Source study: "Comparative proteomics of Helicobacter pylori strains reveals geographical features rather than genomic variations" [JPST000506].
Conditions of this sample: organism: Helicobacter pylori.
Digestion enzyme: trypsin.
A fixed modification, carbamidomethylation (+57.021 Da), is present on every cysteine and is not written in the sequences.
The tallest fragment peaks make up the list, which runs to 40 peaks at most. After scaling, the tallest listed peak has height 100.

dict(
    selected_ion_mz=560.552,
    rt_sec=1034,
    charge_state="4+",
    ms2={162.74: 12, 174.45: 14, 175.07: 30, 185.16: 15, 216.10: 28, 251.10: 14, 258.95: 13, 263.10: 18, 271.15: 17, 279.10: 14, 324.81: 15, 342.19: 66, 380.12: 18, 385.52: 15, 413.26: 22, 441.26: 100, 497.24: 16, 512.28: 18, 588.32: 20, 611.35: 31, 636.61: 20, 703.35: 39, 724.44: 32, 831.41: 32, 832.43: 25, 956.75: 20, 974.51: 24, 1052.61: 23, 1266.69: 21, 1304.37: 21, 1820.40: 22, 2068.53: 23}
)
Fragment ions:
512.28 y4
611.35 y5 +V
724.44 y6 +L
1052.61 y9 +NTL
271.15 b2 +RN
342.19 b3 +A
441.26 b4 +V
588.32 b5 +F
703.35 b6 +D
831.41 b7 +Q
413.26 a4
216.10 int NT
263.10 int FD
Likeliest peptide: RNAVFDQLNENTLLVLHDK [near certain]
Molecular formula: C98H159N29O31 | Bonds covered: 10 of 18 | Neutral mass: 2238.179 Da | Stretches of unproven order: R1-N2, L8-E10, N11-L13, L16-K19